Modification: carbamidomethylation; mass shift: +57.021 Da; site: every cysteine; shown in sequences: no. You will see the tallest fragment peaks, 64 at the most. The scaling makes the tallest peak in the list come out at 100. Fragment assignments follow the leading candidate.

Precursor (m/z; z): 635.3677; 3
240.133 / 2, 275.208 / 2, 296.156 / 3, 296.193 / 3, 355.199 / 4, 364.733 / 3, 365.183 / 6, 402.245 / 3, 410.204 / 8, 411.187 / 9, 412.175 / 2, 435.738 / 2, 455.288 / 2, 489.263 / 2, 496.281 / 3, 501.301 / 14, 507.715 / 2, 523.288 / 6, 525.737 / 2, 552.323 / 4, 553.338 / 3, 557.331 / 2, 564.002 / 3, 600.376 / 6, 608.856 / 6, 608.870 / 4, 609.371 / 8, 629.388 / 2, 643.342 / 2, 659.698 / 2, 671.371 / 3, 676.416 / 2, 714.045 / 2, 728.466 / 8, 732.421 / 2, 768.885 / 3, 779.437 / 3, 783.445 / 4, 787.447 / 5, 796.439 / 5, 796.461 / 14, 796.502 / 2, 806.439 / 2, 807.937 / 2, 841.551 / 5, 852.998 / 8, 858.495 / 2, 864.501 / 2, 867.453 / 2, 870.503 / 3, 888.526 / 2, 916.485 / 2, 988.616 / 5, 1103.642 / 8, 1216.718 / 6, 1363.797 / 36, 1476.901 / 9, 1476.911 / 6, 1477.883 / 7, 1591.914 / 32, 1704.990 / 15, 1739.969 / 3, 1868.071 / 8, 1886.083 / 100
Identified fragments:
mz,ion
275.208,y2
501.301,y4
600.376,y5
728.466,y6
364.733,y6²⁺
841.551,y7
988.616,y8
1103.642,y9
552.323,y9²⁺
1216.718,y10
608.870,y10²⁺
1363.797,y11
1476.901,y12
1591.914,y13
796.461,y13²⁺
1704.990,y14
852.998,y14²⁺
888.526,y15²⁺
916.485,b8
787.447,y13-H2O²⁺
296.156,b3-NH3
410.204,b4-H2O
411.187,b4-NH3
523.288,b5-H2O
783.445,b7-H2O
806.439,b14-H2O²⁺
1739.969,b15-H2O
870.503,b15-H2O²⁺
355.199,int. PEK
Assignment: QALDLFLDFLKVPEKK [99%]
Modified residues: none
Formula: C91H146N20O24
Monoisotopic mass: 1903.0819 Da
Share of listed intensity explained: 52%
Taxon: Chryseobacterium nematophagum

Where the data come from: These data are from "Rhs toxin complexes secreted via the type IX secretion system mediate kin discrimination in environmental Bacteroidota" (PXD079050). The sample derives from Chryseobacterium nematophagum. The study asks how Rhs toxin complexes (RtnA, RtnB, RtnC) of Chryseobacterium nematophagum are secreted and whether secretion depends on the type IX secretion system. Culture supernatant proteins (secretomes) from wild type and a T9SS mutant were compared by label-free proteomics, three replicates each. Conditions of this sample: material: culture supernatant (secreted proteins); genotype: wild type; time: overnight culture; extract: TCA precipitation. Enzyme: trypsin. Measured on timsTOF HT.